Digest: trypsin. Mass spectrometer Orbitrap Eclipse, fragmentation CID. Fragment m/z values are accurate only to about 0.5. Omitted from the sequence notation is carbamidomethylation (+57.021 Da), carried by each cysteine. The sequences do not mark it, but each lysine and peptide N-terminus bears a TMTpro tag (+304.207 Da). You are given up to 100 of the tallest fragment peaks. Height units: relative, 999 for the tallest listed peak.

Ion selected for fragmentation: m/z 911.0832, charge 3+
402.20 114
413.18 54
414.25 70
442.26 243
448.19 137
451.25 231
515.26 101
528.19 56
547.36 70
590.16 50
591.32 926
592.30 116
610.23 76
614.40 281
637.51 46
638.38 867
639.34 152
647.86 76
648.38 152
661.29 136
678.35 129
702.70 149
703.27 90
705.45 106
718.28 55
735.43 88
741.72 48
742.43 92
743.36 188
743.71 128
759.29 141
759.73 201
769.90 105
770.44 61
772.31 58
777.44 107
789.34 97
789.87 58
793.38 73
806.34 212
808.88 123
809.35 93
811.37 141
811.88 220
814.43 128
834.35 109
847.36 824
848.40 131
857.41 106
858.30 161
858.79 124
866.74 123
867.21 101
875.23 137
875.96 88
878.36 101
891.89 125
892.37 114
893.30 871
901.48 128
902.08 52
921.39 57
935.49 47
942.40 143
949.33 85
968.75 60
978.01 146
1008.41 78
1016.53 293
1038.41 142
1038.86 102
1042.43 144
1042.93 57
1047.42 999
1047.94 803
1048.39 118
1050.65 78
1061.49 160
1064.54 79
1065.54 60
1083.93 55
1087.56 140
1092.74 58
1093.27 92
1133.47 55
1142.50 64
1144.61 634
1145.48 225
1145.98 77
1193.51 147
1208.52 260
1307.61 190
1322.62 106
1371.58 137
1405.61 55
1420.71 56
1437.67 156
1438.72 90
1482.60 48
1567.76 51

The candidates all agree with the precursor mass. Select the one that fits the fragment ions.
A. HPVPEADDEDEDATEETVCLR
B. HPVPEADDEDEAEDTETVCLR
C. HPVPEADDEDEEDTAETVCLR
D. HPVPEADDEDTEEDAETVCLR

C. Matches (b and y ions) = 21 for A, 22 for B, 27 for C and 21 for D.

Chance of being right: 99%
Peaks accounted for: 414.25 (a1); 442.26 (b1); 448.19 (y3); 547.36 (y4); 638.38 (b3); 639.34 (b3 M+1); 647.86 (b9++); 648.38 (y5); 705.45 (b10++); 735.43 (b4); 769.90 (b11++); 777.44 (y6); 834.35 (b12++); 848.40 (y7); 891.89 (b13++); 935.49 (b6); 942.40 (b14++); 949.33 (y8); 978.01 (b15++); 1042.43 (b16++); 1047.42 (y18++); 1050.65 (b7); 1064.54 (y9); 1065.54 (y9 M+1); 1083.93 (b17-H2O++); 1093.27 (b17++); 1133.47 (b18-H2O++); 1142.50 (b18++); 1145.98 (y20++); 1193.51 (y10); 1322.62 (y11); 1437.67 (y12); 1438.72 (y12 M+1)